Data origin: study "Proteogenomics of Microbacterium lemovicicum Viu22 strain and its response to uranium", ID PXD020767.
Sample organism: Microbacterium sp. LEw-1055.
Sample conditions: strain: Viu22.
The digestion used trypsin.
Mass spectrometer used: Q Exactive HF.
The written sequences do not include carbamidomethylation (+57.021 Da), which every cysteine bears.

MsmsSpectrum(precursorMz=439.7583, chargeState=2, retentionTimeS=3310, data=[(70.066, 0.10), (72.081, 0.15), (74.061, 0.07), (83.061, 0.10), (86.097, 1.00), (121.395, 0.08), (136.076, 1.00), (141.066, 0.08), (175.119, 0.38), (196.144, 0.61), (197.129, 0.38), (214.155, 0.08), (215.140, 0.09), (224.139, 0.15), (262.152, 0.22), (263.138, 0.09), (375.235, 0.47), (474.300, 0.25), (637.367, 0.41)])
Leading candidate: QLYVLSR
Match confidence: 99%
Other candidates: n/a
Modified residues: none
Formula: C40H67N11O11
Theoretical neutral mass: 877.5022 Da
Precursor error: -0.1 ppm
Intensity explained: 74%
Bond coverage: 5 of 6
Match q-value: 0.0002
Neutral mass: 877.502 Da
Order not fixed by the main ion series: Q1-L2
Assignments: 175.119 = y1, 262.152 = y2, 375.235 = y3, 474.300 = y4, 637.367 = y5, 224.139 = b2-H2O, 214.155 = a2, 263.138 = int YV, 72.081 = immonium V, 86.097 = immonium L/I, 136.076 = immonium Y